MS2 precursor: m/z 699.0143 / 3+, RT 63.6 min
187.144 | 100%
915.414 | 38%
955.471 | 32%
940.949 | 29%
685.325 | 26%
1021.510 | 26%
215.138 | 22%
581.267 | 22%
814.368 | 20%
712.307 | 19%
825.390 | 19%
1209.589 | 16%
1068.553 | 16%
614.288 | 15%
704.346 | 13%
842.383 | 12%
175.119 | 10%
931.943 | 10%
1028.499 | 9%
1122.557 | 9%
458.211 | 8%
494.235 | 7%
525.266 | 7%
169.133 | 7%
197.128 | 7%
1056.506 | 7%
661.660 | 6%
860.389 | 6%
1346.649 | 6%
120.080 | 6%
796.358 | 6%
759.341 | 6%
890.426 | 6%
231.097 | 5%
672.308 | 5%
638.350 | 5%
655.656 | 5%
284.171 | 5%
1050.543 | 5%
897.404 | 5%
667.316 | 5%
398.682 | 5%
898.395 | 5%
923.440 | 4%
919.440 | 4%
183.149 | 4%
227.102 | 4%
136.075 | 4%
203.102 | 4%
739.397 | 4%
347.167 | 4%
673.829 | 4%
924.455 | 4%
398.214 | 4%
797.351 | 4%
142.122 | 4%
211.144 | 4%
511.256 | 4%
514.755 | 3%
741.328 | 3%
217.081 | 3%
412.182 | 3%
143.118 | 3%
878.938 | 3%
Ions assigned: none made
Proposed peptide: none found
Neutral mass: 2094.021 Da

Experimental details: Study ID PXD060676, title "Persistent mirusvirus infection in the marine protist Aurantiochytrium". Experimental condition: organism: Aurantiochytrium limacinum; strain: ATCC MYA-1381. The sample was digested using trypsin. Measured on Orbitrap Fusion Lumos (HCD).